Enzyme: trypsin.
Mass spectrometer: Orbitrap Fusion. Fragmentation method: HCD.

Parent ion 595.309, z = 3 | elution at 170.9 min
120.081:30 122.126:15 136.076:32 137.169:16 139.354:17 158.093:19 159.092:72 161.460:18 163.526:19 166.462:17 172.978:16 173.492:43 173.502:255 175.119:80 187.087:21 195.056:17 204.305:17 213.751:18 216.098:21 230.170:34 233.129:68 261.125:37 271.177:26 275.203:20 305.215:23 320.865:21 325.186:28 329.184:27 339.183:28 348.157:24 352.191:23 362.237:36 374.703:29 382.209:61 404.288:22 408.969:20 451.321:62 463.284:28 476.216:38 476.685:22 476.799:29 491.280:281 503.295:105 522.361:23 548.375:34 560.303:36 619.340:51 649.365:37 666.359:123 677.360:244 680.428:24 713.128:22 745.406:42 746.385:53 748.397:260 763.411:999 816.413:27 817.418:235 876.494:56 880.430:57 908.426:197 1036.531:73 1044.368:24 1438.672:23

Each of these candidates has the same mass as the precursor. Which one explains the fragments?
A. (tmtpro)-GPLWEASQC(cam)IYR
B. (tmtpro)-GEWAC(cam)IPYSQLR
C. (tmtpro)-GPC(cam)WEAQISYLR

B ((tmtpro)-GEWAC(cam)IPYSQLR).

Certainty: almost certain
What each peak is: 136.076 Imm-Y; 158.093 y1-17; 159.092 Imm-W; 175.119 y1; 216.098 SQ internal; 233.129 PY-28 internal; 261.125 PY internal; 271.177 y2-17; 305.215 whole tag; 329.184 SQL internal; 348.157 PYS internal; 362.237 b1; 382.209 y6(2+); 463.284 a2; 476.216 PYSQ internal; 491.280 b2; 503.295 y4; 649.365 a3; 666.359 y5; 677.360 b3; 745.406 y6-18; 746.385 y6-17; 748.397 b4; 763.411 y6; 876.494 y7; 880.430 a5; 908.426 b5; 1036.531 y8